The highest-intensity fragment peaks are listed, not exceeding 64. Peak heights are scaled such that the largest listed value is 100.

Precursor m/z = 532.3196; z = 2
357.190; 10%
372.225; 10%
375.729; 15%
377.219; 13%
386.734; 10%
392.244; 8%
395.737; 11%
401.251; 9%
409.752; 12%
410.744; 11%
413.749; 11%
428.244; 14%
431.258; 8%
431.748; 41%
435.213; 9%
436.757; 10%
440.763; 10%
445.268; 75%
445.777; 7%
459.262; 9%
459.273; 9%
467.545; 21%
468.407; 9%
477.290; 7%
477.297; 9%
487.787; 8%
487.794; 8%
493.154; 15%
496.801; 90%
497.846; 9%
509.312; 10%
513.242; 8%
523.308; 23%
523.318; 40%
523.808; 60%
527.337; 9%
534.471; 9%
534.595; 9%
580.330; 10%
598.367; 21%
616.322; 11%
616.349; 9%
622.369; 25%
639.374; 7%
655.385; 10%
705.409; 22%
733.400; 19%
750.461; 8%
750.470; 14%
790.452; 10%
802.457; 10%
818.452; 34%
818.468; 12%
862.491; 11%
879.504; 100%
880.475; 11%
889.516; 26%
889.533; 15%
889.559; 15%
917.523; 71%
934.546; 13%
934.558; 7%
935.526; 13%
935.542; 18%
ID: ALEKRGYVK, probability 0.99
Calculated mass: 1062.6186 Da; Matched intensity: 46%; Backbone bonds with an ion: 8 of 8; Precursor neutral mass: 1062.625 Da; Stretches of unproven order: none
Assignments: 622.369 y5, 750.461 y6, 375.729 y6 2+, 879.504 y7, 496.801 y8 2+, 598.367 b5, 655.385 b6, 818.452 b7, 917.523 b8, 459.262 b8 2+, 862.491 y7-NH3, 431.258 y7-H2O 2+, 431.748 y7-NH3 2+, 487.794 y8-H2O 2+, 790.452 a7, 523.308 parent-H2O 2+, 523.808 parent-NH3 2+

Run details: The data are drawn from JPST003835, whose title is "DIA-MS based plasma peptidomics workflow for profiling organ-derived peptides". Sample organism: Mus musculus. The sample: material: liver; extract: endogenous peptide extract. Was there a digestion step? No, the peptides were measured without protease treatment. Note that the instrument was timsTOF HT.